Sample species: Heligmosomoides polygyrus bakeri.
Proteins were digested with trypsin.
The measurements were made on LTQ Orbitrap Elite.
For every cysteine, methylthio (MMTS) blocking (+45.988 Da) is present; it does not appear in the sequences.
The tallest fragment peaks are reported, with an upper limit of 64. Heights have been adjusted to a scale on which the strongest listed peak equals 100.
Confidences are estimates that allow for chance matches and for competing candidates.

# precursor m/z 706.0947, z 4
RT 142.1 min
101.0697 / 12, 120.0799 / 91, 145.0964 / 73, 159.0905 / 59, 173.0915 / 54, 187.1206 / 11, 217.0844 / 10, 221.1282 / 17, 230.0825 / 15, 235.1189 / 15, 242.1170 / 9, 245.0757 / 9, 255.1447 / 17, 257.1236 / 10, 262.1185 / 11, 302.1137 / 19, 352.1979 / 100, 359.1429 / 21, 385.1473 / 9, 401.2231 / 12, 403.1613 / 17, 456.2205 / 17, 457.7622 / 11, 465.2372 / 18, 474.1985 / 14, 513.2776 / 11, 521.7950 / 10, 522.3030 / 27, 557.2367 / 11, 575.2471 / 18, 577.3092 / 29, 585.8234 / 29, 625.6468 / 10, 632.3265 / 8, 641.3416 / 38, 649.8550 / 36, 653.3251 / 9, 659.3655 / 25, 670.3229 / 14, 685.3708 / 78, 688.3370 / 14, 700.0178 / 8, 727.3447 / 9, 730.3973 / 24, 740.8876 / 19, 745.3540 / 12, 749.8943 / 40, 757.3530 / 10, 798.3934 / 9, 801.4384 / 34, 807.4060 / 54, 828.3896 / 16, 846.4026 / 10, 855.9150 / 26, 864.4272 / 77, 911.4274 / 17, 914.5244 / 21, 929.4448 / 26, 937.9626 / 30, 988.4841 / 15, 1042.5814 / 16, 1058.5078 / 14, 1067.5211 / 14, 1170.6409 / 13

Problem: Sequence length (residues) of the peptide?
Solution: Length: 26 residues.

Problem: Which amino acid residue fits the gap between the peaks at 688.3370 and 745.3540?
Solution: The peaks are 57.0170 apart, matching glycine (G) with residue mass 57.0215.

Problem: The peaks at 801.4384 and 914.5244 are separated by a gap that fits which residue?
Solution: Gap of 113.0860 observed, consistent with residue mass 113.0841 for leucine or isoleucine (L/I).

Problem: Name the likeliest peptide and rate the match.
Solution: TAWDTLGTTFNDEAQQQLAAHGLPHV
Assignment confidence: almost certain
Other contenders: none

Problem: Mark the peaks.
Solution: 101.0697 (imm. Q), 120.0799 (imm. F), 145.0964 (a2), 159.0905 (imm. W), 173.0915 (b2), 217.0844 (internal-DT), 235.1189 (internal-PH), 245.0757 (internal-DE), 255.1447 (y2), 257.1236 (internal-QQ), 262.1185 (internal-FN), 302.1137 (internal-WD), 352.1979 (y3), 401.2231 (y8(2+)), 403.1613 (internal-WDT), 456.2205 (internal-AQQQ), 457.7622 (y9(2+)), 474.1985 (b4), 513.2776 (y10-NH3(2+)), 521.7950 (y10(2+)), 522.3030 (y5), 557.2367 (b5-H2O), 575.2471 (b5), 577.3092 (y11-NH3(2+)), 585.8234 (y11(2+)), 625.6468 (y17(3+)), 641.3416 (y12-NH3(2+)), 649.8550 (y12(2+)), 659.3655 (y6), 670.3229 (b6-H2O), 685.3708 (y13(2+)), 688.3370 (b6), 727.3447 (b7-H2O), 730.3973 (y7), 740.8876 (y14-H2O(2+)), 745.3540 (b7), 749.8943 (y14(2+)), 798.3934 (y15-H2O(2+)), 801.4384 (y8), 807.4060 (y15(2+)), 828.3896 (b8-H2O), 846.4026 (b8), 855.9150 (y16-NH3(2+)), 864.4272 (y16(2+)), 914.5244 (y9), 929.4448 (b9-H2O), 937.9626 (y17(2+)), 988.4841 (y18(2+)), 1042.5814 (y10), 1058.5078 (y20-H2O(2+)), 1067.5211 (y20(2+)), 1170.6409 (y11)